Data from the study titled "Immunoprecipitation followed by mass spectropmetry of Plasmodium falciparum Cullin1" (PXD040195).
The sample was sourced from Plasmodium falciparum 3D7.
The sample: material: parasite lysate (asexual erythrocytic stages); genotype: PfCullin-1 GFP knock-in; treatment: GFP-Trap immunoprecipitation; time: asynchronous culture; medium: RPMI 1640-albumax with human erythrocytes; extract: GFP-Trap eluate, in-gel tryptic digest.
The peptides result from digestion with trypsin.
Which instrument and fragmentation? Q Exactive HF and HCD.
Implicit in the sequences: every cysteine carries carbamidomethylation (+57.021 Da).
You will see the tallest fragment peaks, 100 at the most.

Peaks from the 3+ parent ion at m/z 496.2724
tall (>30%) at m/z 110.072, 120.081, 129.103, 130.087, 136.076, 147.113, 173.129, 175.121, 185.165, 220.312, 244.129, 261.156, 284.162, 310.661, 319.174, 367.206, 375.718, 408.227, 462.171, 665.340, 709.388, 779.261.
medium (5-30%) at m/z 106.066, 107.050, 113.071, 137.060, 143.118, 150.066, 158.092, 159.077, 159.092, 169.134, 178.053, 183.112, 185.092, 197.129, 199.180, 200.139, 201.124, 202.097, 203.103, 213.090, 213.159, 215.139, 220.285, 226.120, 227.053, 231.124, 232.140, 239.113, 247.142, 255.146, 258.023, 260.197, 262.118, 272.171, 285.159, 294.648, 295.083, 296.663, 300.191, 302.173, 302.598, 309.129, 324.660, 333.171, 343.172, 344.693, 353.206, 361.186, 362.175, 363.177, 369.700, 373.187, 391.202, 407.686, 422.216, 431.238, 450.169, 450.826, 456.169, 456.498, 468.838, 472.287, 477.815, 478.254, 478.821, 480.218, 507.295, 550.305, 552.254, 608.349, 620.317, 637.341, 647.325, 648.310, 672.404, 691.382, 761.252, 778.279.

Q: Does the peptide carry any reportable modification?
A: Modifications to report: none.

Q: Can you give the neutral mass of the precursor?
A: The expression (m/z − 1.00728) × 3 evaluates to 1485.795 Da.

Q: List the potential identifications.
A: DKHGNLITTVFNK (prob. 0.99)

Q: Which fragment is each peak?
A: 147.113 = y1, 261.156 = y2, 408.227 = y3, 507.295 = y4, 608.349 = y5, 709.388 = y6, 244.129 = b2, 552.254 = b5, 665.340 = b6, 333.171 = b6^2+, 129.103 = y1-18, 130.087 = y1-17, 391.202 = y3-17, 691.382 = y6-18, 226.120 = b2-18, 363.177 = b3-18, 647.325 = b6-18, 648.310 = b6-17, 324.660 = b6-17^2+, 431.238 = b8-18^2+, 637.341 = a6, 284.162 = internal-TTV-18, 302.173 = internal-TTV, 309.129 = internal-HGN, 361.186 = internal-VFN, 422.216 = internal-HGNL, 110.072 = imm. H, 120.081 = imm. F

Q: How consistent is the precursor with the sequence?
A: m/z (calc) = 496.2719; error = +0.9 ppm.

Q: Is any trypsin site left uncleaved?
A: The count is 1, after K2.